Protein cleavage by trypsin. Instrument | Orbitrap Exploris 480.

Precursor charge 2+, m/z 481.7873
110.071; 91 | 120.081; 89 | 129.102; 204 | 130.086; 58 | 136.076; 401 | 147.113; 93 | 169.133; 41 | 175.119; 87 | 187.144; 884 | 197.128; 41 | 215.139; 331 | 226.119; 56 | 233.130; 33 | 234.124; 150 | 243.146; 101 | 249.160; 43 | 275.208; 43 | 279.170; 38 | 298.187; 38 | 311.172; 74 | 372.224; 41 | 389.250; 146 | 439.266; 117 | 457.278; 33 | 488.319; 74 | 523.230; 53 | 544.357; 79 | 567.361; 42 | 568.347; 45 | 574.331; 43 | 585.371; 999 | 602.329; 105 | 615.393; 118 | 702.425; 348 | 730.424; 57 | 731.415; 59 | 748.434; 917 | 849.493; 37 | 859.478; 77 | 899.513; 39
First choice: TLYPVNKK 0.99
PTMs: none
Molecular formula: C45H75N11O12
Precursor mass error: +0.4 ppm
Share of listed intensity explained: 73%
Backbone bonds with an ion: 6 of 7
Precursor neutral mass: 961.560 Da
Peptide ends: one end was not made by the enzyme
Fragment matches:
110.071; 91 "none" | 120.081; 89 "none" | 129.102; 204 "y1-H2O" | 130.086; 58 "y1-NH3" | 136.076; 401 "Y immonium" | 147.113; 93 "y1" | 169.133; 41 "none" | 175.119; 87 "none" | 187.144; 884 "a2" | 197.128; 41 "b2-H2O" | 215.139; 331 "b2" | 226.119; 56 "none" | 233.130; 33 "none" | 234.124; 150 "none" | 243.146; 101 "internal-NK" | 249.160; 43 "none" | 275.208; 43 "y2" | 279.170; 38 "none" | 298.187; 38 "none" | 311.172; 74 "internal-PVN" | 372.224; 41 "y3-NH3" | 389.250; 146 "y3" | 439.266; 117 "internal-PVNK" | 457.278; 33 "none" | 488.319; 74 "y4" | 523.230; 53 "none" | 544.357; 79 "none" | 567.361; 42 "none" | 568.347; 45 "y5-NH3" | 574.331; 43 "none" | 585.371; 999 "y5" | 602.329; 105 "none" | 615.393; 118 "none" | 702.425; 348 "none" | 730.424; 57 "none" | 731.415; 59 "y6-NH3" | 748.434; 917 "y6" | 849.493; 37 "none" | 859.478; 77 "none" | 899.513; 39 "none"